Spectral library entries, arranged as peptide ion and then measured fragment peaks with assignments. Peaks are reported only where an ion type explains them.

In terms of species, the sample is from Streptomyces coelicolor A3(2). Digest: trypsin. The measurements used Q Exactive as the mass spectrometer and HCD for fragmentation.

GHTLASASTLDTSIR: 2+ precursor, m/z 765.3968
	110.071 (I=38.7) = H immonium
	157.107 (I=7.0) = y1-H2O+
	167.092 (I=11.1) = a2+
	175.117 (I=34.8) = y1+
	195.086 (I=100.0) = b2+
	268.139 (I=7.8) = a3+
	278.122 (I=37.4) = b3-H2O+
	296.132 (I=49.6) = b3+
	363.181 (I=47.1) = b8++
	462.246 (I=6.5) = b5-H2O+
	476.276 (I=52.6) = y4+
	892.464 (I=22.8) = y8+
	963.495 (I=8.7) = y9+
	1050.526 (I=38.9) = y10+
	1121.569 (I=32.1) = y11+
	1234.648 (I=28.1) = y12+
	1335.688 (I=12.5) = y13+
Confidence: firm

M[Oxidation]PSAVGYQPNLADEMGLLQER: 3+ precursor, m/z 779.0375
	101.071 (I=12.9) = Q immonium
	136.075 (I=62.7) = Y immonium
	158.091 (I=9.5) = y1-NH3+
	175.118 (I=52.1) = y1+
	181.096 (I=28.7) = b2-CH4SO+
	184.107 (I=16.1) = PN-CO internal
	212.101 (I=100.0) = PN internal
	228.132 (I=7.9) = NL internal
	242.149 (I=9.3) = LQ internal
	245.095 (I=16.6) = b2+
	304.157 (I=12.0) = y2+
	325.183 (I=46.0) = PNL internal
	349.147 (I=7.4) = GYQ internal
	385.155 (I=9.3) = b4-H2O+
	432.216 (I=28.8) = y3+
	502.228 (I=34.2) = b5+
	511.246 (I=14.3) = PNLAD internal
	545.301 (I=34.8) = y4+
	559.247 (I=15.3) = b6+
	715.403 (I=94.9) = y6+
	722.308 (I=36.6) = b7+
	786.366 (I=12.5) = b8-CH4SO+
	846.440 (I=52.4) = y7+
	850.367 (I=66.5) = b8+
	975.482 (I=26.7) = y8+
	1061.459 (I=8.8) = b10+
	1090.504 (I=62.7) = y9+
	1161.542 (I=48.3) = y10+
Confidence: firm